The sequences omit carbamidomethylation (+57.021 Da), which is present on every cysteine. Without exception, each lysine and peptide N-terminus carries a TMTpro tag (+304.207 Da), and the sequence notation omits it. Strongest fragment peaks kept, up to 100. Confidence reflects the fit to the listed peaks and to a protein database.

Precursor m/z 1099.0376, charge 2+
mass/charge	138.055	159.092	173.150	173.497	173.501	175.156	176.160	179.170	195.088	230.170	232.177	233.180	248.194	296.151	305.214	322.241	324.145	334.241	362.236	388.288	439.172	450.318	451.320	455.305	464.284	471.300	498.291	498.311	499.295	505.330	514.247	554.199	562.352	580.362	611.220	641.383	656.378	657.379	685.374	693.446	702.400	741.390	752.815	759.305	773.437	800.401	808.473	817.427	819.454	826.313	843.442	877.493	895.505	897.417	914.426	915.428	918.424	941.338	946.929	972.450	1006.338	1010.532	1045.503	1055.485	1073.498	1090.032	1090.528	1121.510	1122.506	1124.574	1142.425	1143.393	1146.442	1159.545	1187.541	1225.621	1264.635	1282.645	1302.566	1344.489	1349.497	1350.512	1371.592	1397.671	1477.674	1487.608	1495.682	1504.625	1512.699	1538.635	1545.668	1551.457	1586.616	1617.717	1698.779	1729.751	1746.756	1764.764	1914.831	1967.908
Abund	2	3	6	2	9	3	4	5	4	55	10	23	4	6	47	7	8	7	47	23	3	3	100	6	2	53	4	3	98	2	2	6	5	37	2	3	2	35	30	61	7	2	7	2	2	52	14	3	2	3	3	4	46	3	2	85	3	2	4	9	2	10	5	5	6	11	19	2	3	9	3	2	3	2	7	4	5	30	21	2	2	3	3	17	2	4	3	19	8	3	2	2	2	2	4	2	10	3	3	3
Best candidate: GHWDDGTNDSDLEK 99%
Molecular formula: C81[13C]14H143N21[15N]4O34; Calculated mass: 2196.0580 Da; Error: +1.2 ppm; Share of listed intensity explained: 79%; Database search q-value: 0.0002; Measured neutral mass: 2196.061 Da; Residues the ladder does not order: none
Assigned peaks: y1 (451.320) | b2 (499.295) | b5 (915.428) | y3 (693.446) | a2 (471.300) | b4 (800.401) | tag ion (305.214) | b1 (362.236) | y5 (895.505) | y2 (580.362) | a3 (657.379) | y9 (1282.645) | b3 (685.374) | b9 (1302.566) | b11 (1504.625) | precursor-NH3++ (1090.528) | y10 (1397.671) | y4 (808.473) | precursor-H2O++ (1090.032) | y6 (1010.532) | b13 (1746.756) | y7 (1124.574) | b6 (972.450) | y11 (1512.699) | internal-HW (324.145) | b8 (1187.541) | b11++ (752.815) | a1 (334.241) | internal-HWDD (554.199) | internal-HW-CO (296.151) | b7 (1073.498) | a7 (1045.503) | b7-H2O (1055.485) | y2-H2O (562.352) | y9-H2O (1264.635) | b11-NH3 (1487.608) | y12 (1698.779) | y8 (1225.621) | y5-H2O (877.493) | b5-H2O (897.417) | y13++ (918.424) | Imm-W (159.092) | y11-NH3 (1495.682) | internal-HWD (439.172) | b10-H2O (1371.592) | b12 (1617.717) | a8 (1159.545)

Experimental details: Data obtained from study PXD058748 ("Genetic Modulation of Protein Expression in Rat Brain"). The sample was obtained from Rattus norvegicus. Sample conditions: material: whole brain. Proteins were digested with trypsin. The peptide ions were fragmented by HCD; the mass spectrometer was Orbitrap Fusion.